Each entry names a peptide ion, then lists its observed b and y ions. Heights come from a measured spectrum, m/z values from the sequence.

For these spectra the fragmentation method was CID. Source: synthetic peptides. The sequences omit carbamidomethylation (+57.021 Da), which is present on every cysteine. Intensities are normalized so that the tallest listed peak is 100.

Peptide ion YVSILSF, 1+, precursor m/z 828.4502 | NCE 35
[253.118, 2] y2
[263.139, 8] b2
[350.171, 9] b3
[366.202, 8] y3
[463.255, 34] b4
[479.286, 15] y4
[566.318, 27] y5
[576.339, 100] b5
[663.371, 85] b6

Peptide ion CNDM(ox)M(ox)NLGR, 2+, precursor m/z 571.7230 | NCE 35
[175.119, 23] y1
[230.137, 9] y4^2+
[232.140, 100] y2
[275.081, 28] b2
[303.655, 3] y5^2+
[345.224, 46] y3
[377.173, 9] y6^2+
[390.108, 23] b3
[434.686, 14] y7^2+
[459.267, 42] y4
[491.708, 15] y8^2+
[537.143, 24] b4
[606.303, 40] y5
[684.179, 11] b5
[753.338, 50] y6
[798.221, 11] b6
[868.365, 92] y7
[911.306, 37] b7
[968.327, 14] b8
[982.408, 9] y8

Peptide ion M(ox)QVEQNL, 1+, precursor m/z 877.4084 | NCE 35
[276.101, 10] b2
[374.203, 7] y3
[375.170, 42] b3
[503.246, 17] y4
[504.212, 46] b4
[602.314, 29] y5
[632.271, 61] b5
[730.373, 8] y6
[746.314, 100] b6

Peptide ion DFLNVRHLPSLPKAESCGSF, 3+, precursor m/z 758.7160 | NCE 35
[253.118, 3] y2
[263.103, 7] b2
[310.140, 1] y3
[376.187, 2] b3
[441.733, 12] b7^2+
[443.192, 4] y8^2+
[470.170, 4] y4
[490.230, 3] b4
[491.719, 4] y9^2+
[498.275, 32] b8^2+
[546.801, 3] b9^2+
[548.261, 5] y10^2+
[557.202, 6] y5
[589.298, 4] b5
[590.317, 13] b10^2+
[591.777, 7] y11^2+
[640.303, 100] y12^2+
[646.859, 30] b11^2+
[686.245, 11] y6
[695.385, 8] b12^2+
[696.845, 12] y13^2+
[745.399, 12] b6
[794.952, 4] b14^2+
[843.425, 8] y15^2+
[859.473, 14] b15^2+
[882.458, 19] b7
[885.377, 14] y8
[892.959, 6] y16^2+
[902.989, 10] b16^2+
[949.981, 11] y17^2+
[982.430, 41] y9
[995.542, 47] b8
[1006.523, 16] y18^2+
[1011.515, 27] b18^2+
[1055.031, 32] b19^2+
[1080.057, 1] y19^2+
[1095.514, 4] y10
[1179.627, 5] b10
[1182.546, 4] y11
[1279.599, 22] y12
[1292.711, 6] b11

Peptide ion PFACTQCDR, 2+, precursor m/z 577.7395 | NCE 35
[175.119, 3] y1
[245.128, 23] b2
[290.146, 3] y2
[316.166, 15] b3
[340.145, 1] y5^2+
[420.160, 3] y6^2+
[450.177, 10] y3
[455.679, 3] y7^2+
[476.196, 9] b4
[529.213, 10] y8^2+
[679.283, 26] y5
[705.302, 3] b6
[839.313, 39] y6
[865.333, 1] b7
[910.351, 100] y7
[980.360, 10] b8
[1057.419, 14] y8

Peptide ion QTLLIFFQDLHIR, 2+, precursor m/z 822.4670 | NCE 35
[288.203, 5] y2
[343.198, 5] b3
[425.262, 14] y3
[456.282, 8] b4
[538.346, 19] y4
[569.366, 7] b5
[594.830, 7] y9^2+
[651.372, 7] y10^2+
[653.373, 17] y5
[678.869, 14] b11^2+
[707.914, 15] y11^2+
[716.434, 5] b6
[735.411, 2] b12^2+
[758.438, 7] y12^2+
[781.432, 24] y6
[863.503, 2] b7
[928.500, 44] y7
[991.561, 3] b8
[1075.568, 100] y8
[1106.588, 5] b9
[1188.652, 39] y9
[1219.672, 3] b10
[1301.736, 15] y10
[1356.731, 7] b11
[1414.821, 3] y11
[1469.815, 5] b12

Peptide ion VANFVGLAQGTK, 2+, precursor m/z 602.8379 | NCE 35
[248.160, 1] y2
[285.156, 6] b3
[305.182, 9] y3
[387.229, 3] y8^2+
[432.224, 19] b4
[433.241, 14] y4
[504.278, 19] y5
[517.785, 15] y10^2+
[531.293, 34] b5
[553.304, 3] y11^2+
[588.314, 2] b6
[617.362, 11] y6
[674.383, 100] y7
[701.398, 4] b7
[772.435, 6] b8
[773.452, 50] y8
[900.494, 9] b9
[920.520, 11] y9
[957.515, 2] b10
[1034.563, 11] y10
[1058.563, 6] b11
[1105.600, 1] y11

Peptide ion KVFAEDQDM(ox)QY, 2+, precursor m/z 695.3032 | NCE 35
[228.171, 6] b2
[310.140, 15] y2
[375.239, 27] b3
[446.276, 27] b4
[457.175, 16] y3
[467.219, 2] b8^2+
[540.737, 28] b9^2+
[572.202, 16] y4
[575.319, 90] b5
[604.766, 100] b10^2+
[700.261, 3] y5
[815.288, 50] y6
[818.404, 31] b7
[933.431, 32] b8
[944.330, 16] y7
[1015.367, 32] y8
[1080.467, 55] b9
[1162.436, 18] y9
[1208.525, 11] b10

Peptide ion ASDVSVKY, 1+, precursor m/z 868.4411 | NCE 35
[274.103, 16] b3
[310.176, 71] y2
[373.172, 26] b4
[409.245, 32] y3
[460.204, 39] b5
[496.277, 74] y4
[559.272, 95] b6
[595.345, 100] y5
[687.367, 26] b7
[710.372, 21] y6
[797.404, 5] y7

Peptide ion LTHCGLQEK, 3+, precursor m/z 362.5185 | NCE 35
[147.113, 4] y1
[202.611, 1] y3^2+
[215.139, 3] b2
[256.618, 2] b4^2+
[259.153, 2] y4^2+
[276.155, 4] y2
[285.129, 4] b5^2+
[341.671, 9] b6^2+
[352.198, 4] b3
[404.214, 10] y3
[405.700, 2] b7^2+
[436.208, 21] y7^2+
[470.221, 8] b8^2+
[486.732, 100] y8^2+
[517.298, 3] y4
[569.250, 6] b5
[574.320, 3] y5
[734.350, 4] y6

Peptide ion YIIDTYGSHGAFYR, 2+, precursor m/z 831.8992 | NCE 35
[277.155, 10] b2
[338.182, 5] y2
[390.239, 3] b3
[447.714, 4] y8^2+
[485.251, 14] y3
[505.266, 7] b4
[525.748, 2] b9^2+
[529.246, 6] y9^2+
[554.259, 2] b10^2+
[556.288, 10] y4
[579.770, 28] y10^2+
[606.313, 7] b5
[613.309, 45] y5
[637.283, 30] y11^2+
[663.312, 1] b12^2+
[693.826, 100] y12^2+
[750.368, 42] y6
[769.377, 6] b6
[837.400, 8] y7
[894.422, 85] y8
[913.430, 3] b8
[1050.489, 14] b9
[1057.485, 53] y9
[1107.510, 6] b10
[1158.533, 40] y10
[1178.548, 12] b11
[1273.560, 36] y11
[1325.616, 8] b12
[1386.644, 21] y12
[1488.679, 8] b13

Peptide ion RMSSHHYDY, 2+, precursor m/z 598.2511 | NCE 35
[182.081, 2] y1
[297.108, 3] y2
[368.669, 41] b6^2+
[375.181, 2] b3
[450.201, 41] b7^2+
[460.171, 9] y3
[462.213, 4] b4
[507.714, 100] b8^2+
[734.289, 2] y5
[736.331, 34] b6

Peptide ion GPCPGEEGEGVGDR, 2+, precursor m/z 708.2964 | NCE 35
[315.112, 27] b3
[347.167, 7] y3
[412.165, 1] b4
[446.236, 2] y4
[469.186, 2] b5
[503.257, 11] y5
[551.244, 6] y11^2+
[598.229, 5] b6
[631.259, 37] y12^2+
[632.300, 4] y6
[679.786, 2] y13^2+
[689.321, 16] y7
[727.272, 4] b7
[818.364, 15] y8
[913.336, 4] b9
[947.406, 3] y9
[1004.428, 5] y10
[1069.426, 5] b11
[1101.481, 100] y11
[1241.474, 3] b13
[1261.511, 6] y12